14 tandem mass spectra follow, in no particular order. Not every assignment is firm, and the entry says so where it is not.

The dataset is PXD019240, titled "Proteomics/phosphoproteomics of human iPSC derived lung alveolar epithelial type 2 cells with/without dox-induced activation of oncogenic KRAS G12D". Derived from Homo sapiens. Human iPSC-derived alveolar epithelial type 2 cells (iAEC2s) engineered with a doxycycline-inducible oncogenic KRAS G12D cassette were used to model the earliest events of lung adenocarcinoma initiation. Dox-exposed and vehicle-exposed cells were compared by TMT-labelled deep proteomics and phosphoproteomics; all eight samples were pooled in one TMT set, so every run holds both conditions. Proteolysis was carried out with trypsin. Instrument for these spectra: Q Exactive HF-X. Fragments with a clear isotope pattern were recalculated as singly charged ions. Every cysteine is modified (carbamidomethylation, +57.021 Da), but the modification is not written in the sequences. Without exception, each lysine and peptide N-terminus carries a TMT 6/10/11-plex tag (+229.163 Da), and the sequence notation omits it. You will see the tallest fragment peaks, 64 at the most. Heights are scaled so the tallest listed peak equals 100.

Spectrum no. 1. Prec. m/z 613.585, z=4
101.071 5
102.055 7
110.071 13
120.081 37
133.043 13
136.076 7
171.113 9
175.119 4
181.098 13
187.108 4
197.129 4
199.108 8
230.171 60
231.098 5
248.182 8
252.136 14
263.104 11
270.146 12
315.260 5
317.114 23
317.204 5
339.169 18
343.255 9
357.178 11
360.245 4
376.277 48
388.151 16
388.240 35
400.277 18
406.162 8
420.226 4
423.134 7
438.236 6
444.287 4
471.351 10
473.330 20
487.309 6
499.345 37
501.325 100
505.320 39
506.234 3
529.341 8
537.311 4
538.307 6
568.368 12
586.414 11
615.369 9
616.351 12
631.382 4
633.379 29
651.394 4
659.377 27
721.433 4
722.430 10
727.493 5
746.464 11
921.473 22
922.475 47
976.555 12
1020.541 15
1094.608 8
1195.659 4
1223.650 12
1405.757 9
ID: LGVCFDVPTASVTEIQEK
Confidence: high, 99%
Monoisotopic mass: 2450.3133 Da; Taxon: Homo sapiens
What each peak is:
101.07,imm. Q
102.06,imm. E
120.08,imm. F
133.04,imm. C(cam)
230.17,whole tag
252.14,PTA-H2O internal
270.15,PTA internal
315.26,a1
343.26,b1
357.18,PTAS internal
376.28,y1
400.28,b2
423.13,CFD internal
471.35,a3
487.31,y2-H2O
499.35,b3
505.32,y2
615.37,y3-H2O
616.35,y3-NH3
631.38,a4
633.38,y3
659.38,b4
746.46,y4
921.47,b6
976.56,y6
1020.54,b7

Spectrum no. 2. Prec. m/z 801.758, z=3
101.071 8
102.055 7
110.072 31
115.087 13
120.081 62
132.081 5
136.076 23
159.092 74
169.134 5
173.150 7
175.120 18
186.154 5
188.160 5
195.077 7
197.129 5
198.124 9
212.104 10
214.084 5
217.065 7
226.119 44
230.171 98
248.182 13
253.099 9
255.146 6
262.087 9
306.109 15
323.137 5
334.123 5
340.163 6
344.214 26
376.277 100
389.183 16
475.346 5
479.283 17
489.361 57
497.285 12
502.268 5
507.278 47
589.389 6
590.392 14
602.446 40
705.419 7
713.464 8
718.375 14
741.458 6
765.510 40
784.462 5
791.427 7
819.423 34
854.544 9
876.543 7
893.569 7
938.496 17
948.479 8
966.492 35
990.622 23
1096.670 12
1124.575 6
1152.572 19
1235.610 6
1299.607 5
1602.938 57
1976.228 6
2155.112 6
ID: NYPNTFWM[Oxidation]NPQYLIK
Confidence: high, 99%
Monoisotopic mass: 2402.2499 Da; Taxon: Homo sapiens
What each peak is:
101.07,imm. Q
120.08,imm. F
136.08,imm. Y
159.09,imm. W
198.12,PQ-CO internal
212.10,PN internal
226.12,PQ internal
230.17,whole tag
262.09,M[Oxidation]N internal
334.12,WM[Oxidation] internal
340.16,NPQ internal
344.21,b1
376.28,y1
389.18,PQY internal
479.28,a2
489.36,y2
502.27,PQYL internal
507.28,b2
602.45,y3
718.38,b4
765.51,y4
791.43,a5
819.42,b5
876.54,y5-NH3
893.57,y5
938.50,a6
948.48,b6-H2O
966.49,b6
990.62,y6
1124.58,a7
1152.57,b7
1235.61,b8-CH4SO
1299.61,b8

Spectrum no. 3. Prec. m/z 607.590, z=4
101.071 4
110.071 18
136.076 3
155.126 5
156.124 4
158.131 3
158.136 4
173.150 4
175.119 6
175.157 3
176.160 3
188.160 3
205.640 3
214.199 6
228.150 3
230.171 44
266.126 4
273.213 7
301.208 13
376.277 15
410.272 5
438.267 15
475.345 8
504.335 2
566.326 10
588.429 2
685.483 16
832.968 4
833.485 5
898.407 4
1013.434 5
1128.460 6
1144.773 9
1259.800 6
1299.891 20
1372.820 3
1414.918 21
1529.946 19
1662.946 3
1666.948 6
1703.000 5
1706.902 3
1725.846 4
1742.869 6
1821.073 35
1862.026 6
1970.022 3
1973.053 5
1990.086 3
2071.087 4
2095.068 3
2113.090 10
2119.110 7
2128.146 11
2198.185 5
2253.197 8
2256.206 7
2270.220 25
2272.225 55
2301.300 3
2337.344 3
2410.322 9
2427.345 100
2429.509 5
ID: AHQCGDDDKTRPLVK
Confidence: high, 99%
Monoisotopic mass: 2426.3309 Da; Taxon: Homo sapiens
What each peak is:
101.07,imm. Q
110.07,imm. H
230.17,whole tag
273.21,a1
301.21,b1
376.28,y1
410.27,a2
438.27,b2
475.35,y2
566.33,b3
588.43,y3
685.48,y4
898.41,b6
1013.43,b7
1128.46,b8
1299.89,y7
1414.92,y8
1529.95,y9
1725.85,b11-NH3
1742.87,b11
1862.03,y12
1973.05,y13-NH3
1990.09,y13
2427.35,parent

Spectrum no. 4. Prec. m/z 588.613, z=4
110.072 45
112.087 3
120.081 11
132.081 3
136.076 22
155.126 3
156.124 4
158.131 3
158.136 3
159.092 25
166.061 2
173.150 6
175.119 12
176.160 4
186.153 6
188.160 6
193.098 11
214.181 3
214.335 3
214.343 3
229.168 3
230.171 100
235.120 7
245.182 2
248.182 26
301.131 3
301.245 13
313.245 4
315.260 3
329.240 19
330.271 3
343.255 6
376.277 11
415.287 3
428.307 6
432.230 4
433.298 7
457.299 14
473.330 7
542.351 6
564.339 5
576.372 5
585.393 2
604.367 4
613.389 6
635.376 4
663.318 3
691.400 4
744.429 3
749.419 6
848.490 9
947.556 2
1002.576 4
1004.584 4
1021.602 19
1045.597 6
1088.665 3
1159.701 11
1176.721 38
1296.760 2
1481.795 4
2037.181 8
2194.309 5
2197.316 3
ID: SDSSGLTSLKKSPK
Confidence: fairly high, 90%
Monoisotopic mass: 2350.4243 Da; Taxon: Homo sapiens
What each peak is:
230.17,whole tag
376.28,y1
432.23,b2
473.33,y2
542.35,y3-H2O
663.32,b5

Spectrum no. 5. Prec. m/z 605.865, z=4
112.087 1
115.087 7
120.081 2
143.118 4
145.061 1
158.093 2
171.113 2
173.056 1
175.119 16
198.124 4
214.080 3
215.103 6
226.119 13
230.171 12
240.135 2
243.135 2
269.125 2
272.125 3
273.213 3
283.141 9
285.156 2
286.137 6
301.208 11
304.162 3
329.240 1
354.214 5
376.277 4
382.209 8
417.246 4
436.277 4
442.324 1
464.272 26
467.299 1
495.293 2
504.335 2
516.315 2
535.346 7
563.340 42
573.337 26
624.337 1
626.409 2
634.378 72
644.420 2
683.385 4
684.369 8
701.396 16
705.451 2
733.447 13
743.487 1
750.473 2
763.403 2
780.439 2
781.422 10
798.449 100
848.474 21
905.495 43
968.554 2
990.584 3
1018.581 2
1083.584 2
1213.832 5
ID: VITTVLKFPDDQTQK
Confidence: fairly high, 90%
Monoisotopic mass: 2419.4295 Da; Taxon: Homo sapiens
What each peak is:
120.08,imm. F
230.17,whole tag
329.24,b1
376.28,y1
442.32,b2
504.34,y2
626.41,b4-H2O
644.42,b4
733.45,y4
743.49,b5
848.47,y5
1213.83,b7

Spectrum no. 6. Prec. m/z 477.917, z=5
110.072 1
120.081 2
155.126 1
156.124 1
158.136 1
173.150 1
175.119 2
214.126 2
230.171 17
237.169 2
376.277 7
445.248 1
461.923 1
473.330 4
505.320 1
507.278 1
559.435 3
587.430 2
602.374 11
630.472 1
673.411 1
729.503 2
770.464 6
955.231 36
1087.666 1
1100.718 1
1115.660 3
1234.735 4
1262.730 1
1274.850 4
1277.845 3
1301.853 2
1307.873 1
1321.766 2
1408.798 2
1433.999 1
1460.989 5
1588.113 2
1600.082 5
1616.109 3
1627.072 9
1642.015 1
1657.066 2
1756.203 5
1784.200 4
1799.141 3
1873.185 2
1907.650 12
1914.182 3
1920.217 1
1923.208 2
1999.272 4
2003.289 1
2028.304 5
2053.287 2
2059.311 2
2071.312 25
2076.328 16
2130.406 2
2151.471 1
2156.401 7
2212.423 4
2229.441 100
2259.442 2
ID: KAAATKKPAPEK
Confidence: fairly high, 90%
Monoisotopic mass: 2384.5493 Da; Taxon: Homo sapiens
What each peak is:
230.17,whole tag
376.28,y1
505.32,y2
559.44,a1
587.43,b1
602.37,y3
630.47,a2
673.41,y4
729.50,b3
770.46,y5
1588.11,a7
1616.11,b7
1657.07,y9
1756.20,a9
1784.20,b9
1799.14,y11

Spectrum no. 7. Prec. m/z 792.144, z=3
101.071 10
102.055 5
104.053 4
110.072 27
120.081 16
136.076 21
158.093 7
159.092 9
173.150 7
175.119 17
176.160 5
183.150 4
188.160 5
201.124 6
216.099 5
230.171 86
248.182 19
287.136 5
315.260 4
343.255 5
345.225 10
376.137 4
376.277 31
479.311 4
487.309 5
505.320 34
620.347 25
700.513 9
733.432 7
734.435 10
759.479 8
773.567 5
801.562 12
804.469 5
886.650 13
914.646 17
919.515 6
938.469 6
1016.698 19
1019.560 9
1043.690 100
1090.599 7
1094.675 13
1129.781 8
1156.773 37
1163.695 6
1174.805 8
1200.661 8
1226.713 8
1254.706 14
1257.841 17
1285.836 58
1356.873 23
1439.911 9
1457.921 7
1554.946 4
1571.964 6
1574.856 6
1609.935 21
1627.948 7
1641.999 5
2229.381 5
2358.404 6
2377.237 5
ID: LKTIEIQATNALDEK
Confidence: high, 99%
Monoisotopic mass: 2373.4088 Da; Taxon: Homo sapiens
What each peak is:
101.07,imm. Q
102.06,imm. E
230.17,whole tag
287.14,ATN internal
315.26,a1
343.26,b1
376.28,y1
487.31,y2-H2O
505.32,y2
620.35,y3
700.51,b2
733.43,y4
773.57,a3
801.56,b3
804.47,y5
886.65,a4
914.65,b4
1019.56,y7
1043.69,b5
1090.60,y8
1156.77,b6
1642.00,b11

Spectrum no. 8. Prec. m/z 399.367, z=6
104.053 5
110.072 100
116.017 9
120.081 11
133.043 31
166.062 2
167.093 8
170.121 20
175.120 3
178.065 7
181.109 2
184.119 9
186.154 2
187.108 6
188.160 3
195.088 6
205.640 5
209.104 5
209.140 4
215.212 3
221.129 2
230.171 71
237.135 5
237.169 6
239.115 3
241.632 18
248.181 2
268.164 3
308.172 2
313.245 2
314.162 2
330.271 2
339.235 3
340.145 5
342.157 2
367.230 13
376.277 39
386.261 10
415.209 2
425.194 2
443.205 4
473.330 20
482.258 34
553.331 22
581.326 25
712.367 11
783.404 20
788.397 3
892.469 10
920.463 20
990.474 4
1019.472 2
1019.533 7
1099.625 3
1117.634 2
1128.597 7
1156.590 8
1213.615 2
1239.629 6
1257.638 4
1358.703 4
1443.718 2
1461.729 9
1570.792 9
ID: HDVMAHVHTFGHCCPK
Confidence: high, 99%
Monoisotopic mass: 2390.1600 Da; Taxon: Homo sapiens
What each peak is:
104.05,imm. M
110.07,imm. H
120.08,imm. F
133.04,imm. C(cam)
167.09,GH-CO internal
181.11,AH-CO internal
184.12,b1 2+
195.09,GH internal
209.10,AH internal
209.14,HV-CO internal
230.17,whole tag
237.14,HV internal
237.17,y2 2+
239.12,HT internal
241.63,b2 2+
308.17,AHV internal
339.24,a1
340.15,MAH internal
342.16,FGH internal
367.23,b1
376.28,y1
443.21,HTFG internal
473.33,y2
482.26,b2
553.33,a3
581.33,b3
712.37,b4
783.40,b5
892.47,a6
920.46,b6
1019.53,b7
1128.60,a8
1156.59,b8
1239.63,b9-H2O
1257.64,b9
1443.72,b11-H2O
1461.73,b11

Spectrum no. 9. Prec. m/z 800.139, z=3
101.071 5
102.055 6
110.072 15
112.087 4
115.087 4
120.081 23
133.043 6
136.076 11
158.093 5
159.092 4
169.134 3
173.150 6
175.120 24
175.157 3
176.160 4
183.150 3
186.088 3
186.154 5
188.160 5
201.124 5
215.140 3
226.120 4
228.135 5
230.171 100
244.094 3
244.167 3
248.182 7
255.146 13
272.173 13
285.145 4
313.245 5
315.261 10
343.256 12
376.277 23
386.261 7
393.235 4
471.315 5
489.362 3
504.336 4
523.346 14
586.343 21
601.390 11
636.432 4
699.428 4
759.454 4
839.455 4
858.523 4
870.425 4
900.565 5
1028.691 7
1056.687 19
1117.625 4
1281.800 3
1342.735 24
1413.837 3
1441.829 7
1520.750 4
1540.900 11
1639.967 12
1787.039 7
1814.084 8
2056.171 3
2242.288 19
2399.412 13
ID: IQDLKPQCVVFLNIPR
Confidence: high, 99%
Monoisotopic mass: 2397.3972 Da; Taxon: Homo sapiens
What each peak is:
101.07,imm. Q
112.09,imm. R-NH3
120.08,imm. F
133.04,imm. C(cam)
158.09,y1-NH3
175.12,y1
230.17,whole tag
255.15,y2-NH3
272.17,y2
315.26,a1
343.26,b1
471.32,b2
586.34,b3
699.43,b4
759.45,y6
858.52,y7
1028.69,a5
1056.69,b5
1117.63,y9
1281.80,b7
1342.74,y11
1413.84,a8
1441.83,b8
1540.90,b9
1639.97,b10
1787.04,b11
2056.17,y15

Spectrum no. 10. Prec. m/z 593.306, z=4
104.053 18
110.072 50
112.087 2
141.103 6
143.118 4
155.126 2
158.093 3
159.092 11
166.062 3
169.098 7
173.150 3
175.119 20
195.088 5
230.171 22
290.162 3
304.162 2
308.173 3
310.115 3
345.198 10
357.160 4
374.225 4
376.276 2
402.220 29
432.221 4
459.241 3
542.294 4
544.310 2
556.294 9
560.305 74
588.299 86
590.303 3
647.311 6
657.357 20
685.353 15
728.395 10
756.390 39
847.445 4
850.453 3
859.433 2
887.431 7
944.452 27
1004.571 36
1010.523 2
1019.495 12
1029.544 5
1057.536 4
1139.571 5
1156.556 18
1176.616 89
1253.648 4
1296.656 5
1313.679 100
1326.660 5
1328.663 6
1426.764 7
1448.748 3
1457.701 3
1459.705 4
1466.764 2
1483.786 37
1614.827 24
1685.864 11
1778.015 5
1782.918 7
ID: DGWPAMGIHGDKSQQER
Confidence: high, 99%
Monoisotopic mass: 2369.1952 Da; Taxon: Homo sapiens
What each peak is:
104.05,imm. M
110.07,imm. H
112.09,imm. R-NH3
141.10,PA-CO internal
158.09,y1-NH3
159.09,imm. W
169.10,PA internal
175.12,y1
195.09,HG internal
230.17,whole tag
304.16,y2
308.17,GIH internal
310.12,HGD internal
345.20,b1
357.16,PAMG internal
374.23,a2
402.22,b2
432.22,y3
560.31,y7 2+
588.30,b3
647.31,y5
657.36,a4
685.35,b4
728.40,a5
756.39,b5
859.43,a6
887.43,b6
944.45,b7
1004.57,y6
1029.54,a8
1057.54,b8
1176.62,y8
1296.66,y9-NH3
1313.68,y9
1426.76,y10
1466.76,y11-NH3
1483.79,y11
1614.83,y12
1685.86,y13
1782.92,y14

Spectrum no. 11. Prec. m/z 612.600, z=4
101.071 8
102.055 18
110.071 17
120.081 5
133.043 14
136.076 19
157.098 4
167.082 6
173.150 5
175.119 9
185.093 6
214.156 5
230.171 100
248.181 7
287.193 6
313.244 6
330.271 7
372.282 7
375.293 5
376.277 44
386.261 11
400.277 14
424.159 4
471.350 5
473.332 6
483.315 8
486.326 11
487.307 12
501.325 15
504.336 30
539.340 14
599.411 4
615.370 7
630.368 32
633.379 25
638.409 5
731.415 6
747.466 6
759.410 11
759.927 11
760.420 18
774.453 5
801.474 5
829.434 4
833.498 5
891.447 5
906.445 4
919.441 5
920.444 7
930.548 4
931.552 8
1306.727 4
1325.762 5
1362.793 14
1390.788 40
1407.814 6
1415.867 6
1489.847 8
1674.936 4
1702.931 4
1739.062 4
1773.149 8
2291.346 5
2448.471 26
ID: GITEECLKQPSLEQK
Confidence: high, 99%
Monoisotopic mass: 2446.3710 Da; Taxon: Homo sapiens
What each peak is:
101.07,imm. Q
102.06,imm. E
133.04,imm. C(cam)
230.17,whole tag
287.19,b1
372.28,a2
376.28,y1
400.28,b2
473.33,a3
483.32,b3-H2O
486.33,y2-H2O
487.31,y2-NH3
501.33,b3
504.34,y2
599.41,LKQ internal
615.37,y3-H2O
630.37,b4
633.38,y3
731.42,a5
759.41,b5
760.42,ECLK internal
833.50,y5
891.45,a6
919.44,b6
930.55,y6
1415.87,y8

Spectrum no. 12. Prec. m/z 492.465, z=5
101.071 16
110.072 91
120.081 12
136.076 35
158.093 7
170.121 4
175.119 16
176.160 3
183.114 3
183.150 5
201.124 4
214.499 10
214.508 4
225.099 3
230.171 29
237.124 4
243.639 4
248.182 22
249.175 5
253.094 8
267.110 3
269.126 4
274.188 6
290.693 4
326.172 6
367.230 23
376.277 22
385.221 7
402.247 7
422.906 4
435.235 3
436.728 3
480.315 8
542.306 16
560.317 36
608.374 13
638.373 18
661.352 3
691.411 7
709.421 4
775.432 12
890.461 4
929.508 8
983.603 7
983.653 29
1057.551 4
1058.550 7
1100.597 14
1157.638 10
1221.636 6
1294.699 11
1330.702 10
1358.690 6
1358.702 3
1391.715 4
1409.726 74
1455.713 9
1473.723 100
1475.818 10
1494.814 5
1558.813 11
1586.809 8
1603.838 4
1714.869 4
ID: unidentified

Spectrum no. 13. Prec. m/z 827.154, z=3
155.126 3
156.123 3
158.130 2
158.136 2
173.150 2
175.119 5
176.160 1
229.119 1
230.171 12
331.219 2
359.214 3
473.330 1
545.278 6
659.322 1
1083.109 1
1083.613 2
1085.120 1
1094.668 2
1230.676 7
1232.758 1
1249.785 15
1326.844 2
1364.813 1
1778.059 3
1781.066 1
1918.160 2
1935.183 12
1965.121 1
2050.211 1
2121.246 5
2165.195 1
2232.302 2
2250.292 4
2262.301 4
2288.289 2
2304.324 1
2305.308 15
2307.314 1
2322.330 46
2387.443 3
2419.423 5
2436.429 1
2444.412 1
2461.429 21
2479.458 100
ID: not identified

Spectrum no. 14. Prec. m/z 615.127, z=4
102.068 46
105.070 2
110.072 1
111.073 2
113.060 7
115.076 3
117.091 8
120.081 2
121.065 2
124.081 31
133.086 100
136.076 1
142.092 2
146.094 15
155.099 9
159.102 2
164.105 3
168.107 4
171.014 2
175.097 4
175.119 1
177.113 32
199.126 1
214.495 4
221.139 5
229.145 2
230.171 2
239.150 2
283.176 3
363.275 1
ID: none found